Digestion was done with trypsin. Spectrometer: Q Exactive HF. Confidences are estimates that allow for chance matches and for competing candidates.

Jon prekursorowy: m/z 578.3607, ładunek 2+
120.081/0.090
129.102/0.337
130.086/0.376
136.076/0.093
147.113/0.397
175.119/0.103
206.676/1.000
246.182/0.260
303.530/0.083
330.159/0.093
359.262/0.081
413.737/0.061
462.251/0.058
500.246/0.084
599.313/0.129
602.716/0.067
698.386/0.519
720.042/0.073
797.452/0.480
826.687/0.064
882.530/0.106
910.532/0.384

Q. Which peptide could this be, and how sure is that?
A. RIDDVVVLVK
Reliability: near certain, 99%

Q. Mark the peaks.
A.
* 698.386 = b6+
* 797.452 = b7+
* 147.113 = y1+
* 910.532 = b8+
* 130.086 = y1-NH3+
* 129.102 = y1-H2O+
* 246.182 = y2+
* 599.313 = b5+
* 500.246 = b4+
* 359.262 = y3+

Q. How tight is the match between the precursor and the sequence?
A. A theoretical m/z of 578.3584 puts the error at +3.9 ppm.

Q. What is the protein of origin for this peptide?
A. Molybdenum cofactor guanylyltransferase (PFDSM3638_10290, A0A5C0XSI4), residues 38 to 47.

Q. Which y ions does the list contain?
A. y1, y2 and y3.

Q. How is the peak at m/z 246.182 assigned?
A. m/z 246.182, ion y2+, the last 2 residues (VK), charge 1+.